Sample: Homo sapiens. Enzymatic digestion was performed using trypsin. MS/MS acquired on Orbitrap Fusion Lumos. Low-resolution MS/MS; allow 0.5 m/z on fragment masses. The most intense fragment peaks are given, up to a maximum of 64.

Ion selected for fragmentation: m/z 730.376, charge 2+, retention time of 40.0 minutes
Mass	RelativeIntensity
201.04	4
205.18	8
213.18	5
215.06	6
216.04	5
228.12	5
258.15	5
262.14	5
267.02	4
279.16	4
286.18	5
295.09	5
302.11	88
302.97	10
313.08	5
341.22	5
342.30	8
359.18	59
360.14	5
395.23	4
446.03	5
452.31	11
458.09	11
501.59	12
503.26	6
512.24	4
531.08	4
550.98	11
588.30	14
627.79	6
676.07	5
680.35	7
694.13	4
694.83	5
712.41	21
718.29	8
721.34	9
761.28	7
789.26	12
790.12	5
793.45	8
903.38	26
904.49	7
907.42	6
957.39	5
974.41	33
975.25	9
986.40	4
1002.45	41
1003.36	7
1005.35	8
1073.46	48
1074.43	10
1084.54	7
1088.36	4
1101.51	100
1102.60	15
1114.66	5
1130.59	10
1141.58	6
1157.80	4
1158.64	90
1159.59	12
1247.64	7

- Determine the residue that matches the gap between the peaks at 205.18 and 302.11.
  The distance between the peaks is 96.93, which fits the residue mass of proline (P), 97.05.

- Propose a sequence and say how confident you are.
  RQFASQANVVGPW [99%]

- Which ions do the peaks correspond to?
  1101.51 b10 | 1158.64 b11 | 302.11 y2 | 359.18 y3 | 1002.45 b9 | 974.41 a9 | 903.38 b8 | 1102.60 b10 iso1 | 1159.59 b11 iso1 | 789.26 b7 | 452.31 b8++ | 458.09 y4 | 1130.59 a11 | 721.34 p-H2O++ | 718.29 b6 | 205.18 y1 | 1084.54 b10-NH3 | 1003.36 b9 iso1 | 904.49 b8 iso1 | 1141.58 b11-NH3 | 503.26 b4 | 790.12 b7 iso1 | 360.14 y3 iso1 | 957.39 y9 | 267.02 b2-H2O

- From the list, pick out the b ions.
  b4, b6, b7, b8, b9, b10 and b11.

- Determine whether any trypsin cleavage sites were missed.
  The missed-cleavage count is 1, with no cut after R1.

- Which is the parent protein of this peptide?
  Alpha-actinin-4 (ACTN4, O43707), residues 652 to 664.